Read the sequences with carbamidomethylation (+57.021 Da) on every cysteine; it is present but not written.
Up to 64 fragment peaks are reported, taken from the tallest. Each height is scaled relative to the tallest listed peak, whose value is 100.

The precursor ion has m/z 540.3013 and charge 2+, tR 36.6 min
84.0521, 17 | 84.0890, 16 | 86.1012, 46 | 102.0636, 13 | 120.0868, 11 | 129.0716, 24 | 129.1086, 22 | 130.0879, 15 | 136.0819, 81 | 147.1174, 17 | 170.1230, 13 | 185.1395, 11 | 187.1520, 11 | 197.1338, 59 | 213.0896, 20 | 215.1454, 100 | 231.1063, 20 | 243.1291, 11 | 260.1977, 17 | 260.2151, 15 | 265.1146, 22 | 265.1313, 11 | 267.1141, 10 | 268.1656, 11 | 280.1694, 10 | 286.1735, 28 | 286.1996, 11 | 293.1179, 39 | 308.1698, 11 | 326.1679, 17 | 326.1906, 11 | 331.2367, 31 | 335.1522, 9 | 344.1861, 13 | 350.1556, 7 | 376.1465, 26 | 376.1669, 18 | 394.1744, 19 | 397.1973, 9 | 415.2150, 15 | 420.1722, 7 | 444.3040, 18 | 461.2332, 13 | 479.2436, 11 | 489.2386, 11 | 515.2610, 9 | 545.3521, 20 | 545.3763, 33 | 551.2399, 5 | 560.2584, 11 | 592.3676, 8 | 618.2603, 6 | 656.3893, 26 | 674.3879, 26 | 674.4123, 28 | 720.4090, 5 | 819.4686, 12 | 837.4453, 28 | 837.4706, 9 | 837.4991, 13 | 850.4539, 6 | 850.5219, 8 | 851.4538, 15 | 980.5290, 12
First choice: EIYETLALK
P(correct): 99%
Could also be: -
Modified residues: none
Calculated monoisotopic mass: 1078.5910 Da
Mass error: -2.8 ppm
Share of listed intensity explained: 34%
Bonds covered: 7 of 8
Order taken from the database: E1-I2
Peak identities:
y1-NH3	130.0879
y1	147.1174
a2	215.1454
b2	243.1291
y2	260.1977
internal TLA-H2O	268.1656
internal TLA	286.1735
internal ETL-H2O	326.1679
y3	331.2367
internal ETL	344.1861
internal ETLA	415.2150
y4	444.3040
y5	545.3763
b5-H2O	618.2603
y6-H2O	656.3893
y6	674.4123
y7-H2O	819.4686
y7	837.4706

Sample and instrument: Experimental condition: organism: Helicobacter pylori. The peptides result from digestion with trypsin.